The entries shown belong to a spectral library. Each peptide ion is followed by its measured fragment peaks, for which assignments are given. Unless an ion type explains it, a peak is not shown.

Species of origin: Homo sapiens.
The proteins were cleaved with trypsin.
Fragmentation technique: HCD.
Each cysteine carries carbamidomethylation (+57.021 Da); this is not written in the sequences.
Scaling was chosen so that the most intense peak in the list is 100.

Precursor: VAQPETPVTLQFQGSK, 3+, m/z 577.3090
"120.081","12" <immonium F>
"129.102","12" <y1-H2O>
"130.086","7" <y1-NH3>
"143.118","23" <a2>
"147.113","11" <y1>
"169.134","21" <int(PV-CO)>
"171.113","36" <b2>
"187.144","41" <int(TL-CO)>
"197.129","12" <int(PV)>
"199.108","11" <int(TP)>
"200.103","10" <int(AQ)>
"201.123","6" <int(VT)>
"215.139","19" <int(TL)>
"227.103","29" <int(PE)>
"234.145","11" <y2>
"242.150","12" <int(LQ)>
"271.177","6" <a3>
"276.133","7" <int(QF)>
"280.166","18" <int(TPV-H2O)>
"291.166","39" <y3>
"298.177","13" <int(TPV)>
"299.172","44" <b3>
"310.140","19" <int(PET-H2O)>
"328.150","49" <int(PET)>
"338.674","6" <y6-H2O++>
"343.198","6" <int(TLQ)>
"401.214","8" <y4-H2O>
"402.197","10" <y4-NH3>
"419.224","17" <y4>
"524.272","15" <int(PETPV)>
"539.321","6" <int(PVTLQ)>
"543.802","6" <y10-H2O++>
"552.807","10" <y10++>
"566.294","100" <y5>
"594.324","7" <y11-H2O++>
"608.305","47" <b6-H2O>
"625.321","9" <int(PETPVT)>
"626.315","50" <b6>
"676.341","16" <y6-H2O>
"677.327","44" <y6-NH3>
"694.352","88" <y6>
"707.372","7" <y13-H2O++>
"716.382","9" <y13++>
"723.367","9" <b7>
"807.436","41" <y7>
"822.436","15" <b8>
"905.472","18" <b9-H2O>
"908.484","72" <y8>
"923.485","9" <b9>
"1086.601","5" <y10-H2O>
"1104.603","19" <y10>
Estimated probability: 99%